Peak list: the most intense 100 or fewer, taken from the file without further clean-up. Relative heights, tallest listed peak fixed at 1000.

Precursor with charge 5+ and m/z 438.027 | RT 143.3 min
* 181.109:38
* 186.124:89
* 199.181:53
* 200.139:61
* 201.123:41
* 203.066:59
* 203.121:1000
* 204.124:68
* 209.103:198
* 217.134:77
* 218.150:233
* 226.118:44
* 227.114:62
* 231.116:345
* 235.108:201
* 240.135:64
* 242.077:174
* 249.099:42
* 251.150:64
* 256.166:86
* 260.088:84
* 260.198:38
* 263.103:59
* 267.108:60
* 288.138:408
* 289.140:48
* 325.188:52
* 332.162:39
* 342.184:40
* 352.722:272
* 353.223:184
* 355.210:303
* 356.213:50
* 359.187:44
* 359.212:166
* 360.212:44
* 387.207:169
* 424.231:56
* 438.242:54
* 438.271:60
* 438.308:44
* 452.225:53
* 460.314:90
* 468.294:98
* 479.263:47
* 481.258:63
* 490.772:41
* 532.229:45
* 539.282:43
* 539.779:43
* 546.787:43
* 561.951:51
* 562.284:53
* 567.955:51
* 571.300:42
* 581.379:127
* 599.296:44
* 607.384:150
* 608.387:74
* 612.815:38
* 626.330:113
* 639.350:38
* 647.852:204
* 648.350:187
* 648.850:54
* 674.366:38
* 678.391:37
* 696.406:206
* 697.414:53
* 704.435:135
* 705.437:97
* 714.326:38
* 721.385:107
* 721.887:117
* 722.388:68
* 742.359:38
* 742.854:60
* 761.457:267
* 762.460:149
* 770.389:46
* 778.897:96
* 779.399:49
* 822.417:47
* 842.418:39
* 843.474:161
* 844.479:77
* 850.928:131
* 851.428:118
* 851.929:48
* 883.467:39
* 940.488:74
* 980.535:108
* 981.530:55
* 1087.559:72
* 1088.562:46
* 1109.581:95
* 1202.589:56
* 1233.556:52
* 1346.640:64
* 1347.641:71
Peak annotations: 203.121 [a2] | 288.138 [b3] | 231.116 [b2] | 355.210 [y3] | 218.150 [y2] | 696.406 [y6] | 647.852 [y11^2] | 235.108 [internal-DF-CO] | 209.103 [internal-HA] | 648.350 [y11^2 M+1] | 242.077 [internal-GSD-H2O] | 387.207 [b4] | 359.212 [a4] | 843.474 [y7] | 850.928 [y15^2] | 581.379 [y5] | 851.428 [y15^2 M+1] | 721.887 [y12^2 M+1] | 980.535 [y8] | 721.385 [y12^2] | 468.294 [y4] | 778.897 [y13^2] | 1109.581 [y9] | 186.124 [internal-GK] | 256.166 [internal-VGV] | 260.088 [internal-GSD] | 844.479 [y7 M+1] | 722.388 [y12^2 M+2] | 204.124 [a2 M+1] | 251.150 [internal-LH] | 481.258 [y12^3] | 200.139 [y2-H2O] | 267.108 [internal-EH] | 203.066 [internal-SD] | 263.103 [internal-DF] | 981.530 [y8 M+1] | 648.850 [y11^2 M+2] | 452.225 [internal-GKEH] | 697.414 [y6 M+1] | 356.213 [y3 M+1] | 779.399 [y13^2 M+1] | 851.929 [y15^2 M+2] | 289.140 [b3 M+1] | 822.417 [y14^2] | 479.263 [internal-DLLH] | 770.389 [y13-NH3^2] | 360.212 [a4 M+1] | 249.099 [internal-EH-H2O] | 201.123 [y2-NH3] | 490.772 [y8^2] | 842.418 [y15-NH3^2] | 181.109 [internal-HA-CO] | 678.391 [y6-H2O]
Leading candidate: MVGVVGSDFGKEHFDLLHAK 0.99
PTMs: none
Molecular formula: C99H152N26O28S
Cleavages seen: 16 of 19
Species: Chlorobaculum tepidum
Observed mass: 2185.099 Da
Stretches of unproven order: M1-V2, G10-K11, A19-K20
Likely also present: LGPFSLLK/2 at m/z 437.77, with 260.198 [y2] | 460.314 [y4] | 607.384 [y5] | 704.435 [y6] | 761.457 [y7]

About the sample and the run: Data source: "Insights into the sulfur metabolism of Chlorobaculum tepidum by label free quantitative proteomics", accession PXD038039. The biological material was derived from Chlorobaculum tepidum TLS. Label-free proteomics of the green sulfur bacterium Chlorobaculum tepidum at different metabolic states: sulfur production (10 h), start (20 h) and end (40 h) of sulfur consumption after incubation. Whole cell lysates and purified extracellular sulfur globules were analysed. Experimental condition: material: whole cell lysate; time: 20 hours post incubation. Proteolytic enzyme: trypsin. Fragmentation by HCD.